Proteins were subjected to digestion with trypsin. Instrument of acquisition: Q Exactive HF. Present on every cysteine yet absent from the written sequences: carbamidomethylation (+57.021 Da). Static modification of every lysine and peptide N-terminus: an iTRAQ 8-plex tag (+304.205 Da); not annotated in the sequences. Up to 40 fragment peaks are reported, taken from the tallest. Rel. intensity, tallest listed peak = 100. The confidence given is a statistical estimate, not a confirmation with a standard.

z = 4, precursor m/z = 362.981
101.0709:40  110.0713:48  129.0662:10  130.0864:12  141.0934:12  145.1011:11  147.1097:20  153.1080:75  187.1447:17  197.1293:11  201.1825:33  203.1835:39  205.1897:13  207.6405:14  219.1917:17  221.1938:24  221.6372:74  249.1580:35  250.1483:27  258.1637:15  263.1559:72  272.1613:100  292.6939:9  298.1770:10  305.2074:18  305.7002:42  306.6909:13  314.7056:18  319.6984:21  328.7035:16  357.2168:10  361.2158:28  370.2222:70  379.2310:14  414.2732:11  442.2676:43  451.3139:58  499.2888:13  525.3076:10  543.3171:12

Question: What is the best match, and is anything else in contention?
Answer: HTLTQIK
Probability: 95%
Could also be: none

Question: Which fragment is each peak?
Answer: {"101.0709": "immonium Q", "110.0713": "immonium H", "221.6372": "b1(2+)", "263.1559": "b2-H2O(2+)", "272.1613": "b2(2+)", "319.6984": "b3-H2O(2+)", "328.7035": "b3(2+)", "370.2222": "b4-H2O(2+)", "379.2310": "b4(2+)", "414.2732": "a1", "442.2676": "b1", "451.3139": "y1", "525.3076": "b2-H2O", "543.3171": "b2"}

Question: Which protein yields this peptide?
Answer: Chaperonin containing TCP1 subunit 6B (CCT6B, A0A8C2RSI0), residues 382 to 388 (not unique: other genes encoding it, 5).